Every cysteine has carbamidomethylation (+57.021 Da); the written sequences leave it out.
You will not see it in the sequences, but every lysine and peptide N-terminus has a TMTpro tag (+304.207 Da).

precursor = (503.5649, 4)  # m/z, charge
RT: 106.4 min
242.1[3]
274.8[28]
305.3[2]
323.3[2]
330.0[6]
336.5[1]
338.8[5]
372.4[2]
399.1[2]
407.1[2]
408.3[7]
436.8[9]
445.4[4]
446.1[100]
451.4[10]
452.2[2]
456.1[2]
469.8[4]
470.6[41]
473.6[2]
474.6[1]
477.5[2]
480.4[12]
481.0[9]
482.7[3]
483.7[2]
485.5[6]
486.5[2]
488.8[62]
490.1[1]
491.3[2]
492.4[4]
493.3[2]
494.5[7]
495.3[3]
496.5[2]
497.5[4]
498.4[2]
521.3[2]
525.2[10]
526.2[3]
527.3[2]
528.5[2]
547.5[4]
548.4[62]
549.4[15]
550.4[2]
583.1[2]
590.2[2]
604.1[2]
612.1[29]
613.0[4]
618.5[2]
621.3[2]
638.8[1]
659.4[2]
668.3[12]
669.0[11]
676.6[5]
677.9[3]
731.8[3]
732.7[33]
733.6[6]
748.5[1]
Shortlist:
1) AMKPWIQPK	95%
Theoretical neutral mass: 2010.2270 Da
Precursor mass error: +1.7 ppm
Intensity explained: 51%
Precursor neutral mass: 2010.230 Da
Peaks accounted for: 274.8 [y2 2+]; 451.4 [y1]; 470.6 [b3 2+]; 488.8 [y5 2+]; 548.4 [y2]; 549.4 [y2 iso1]; 612.1 [b5 2+]; 668.3 [b6 2+]; 676.6 [y3]; 732.7 [b7 2+]

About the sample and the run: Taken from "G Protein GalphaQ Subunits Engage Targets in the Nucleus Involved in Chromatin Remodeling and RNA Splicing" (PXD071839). The sample comes from Homo sapiens. The digesting enzyme was trypsin. Fragmentation: CID; instrument: Orbitrap Fusion. Fragment masses are of low resolution, good to about 0.5 m/z.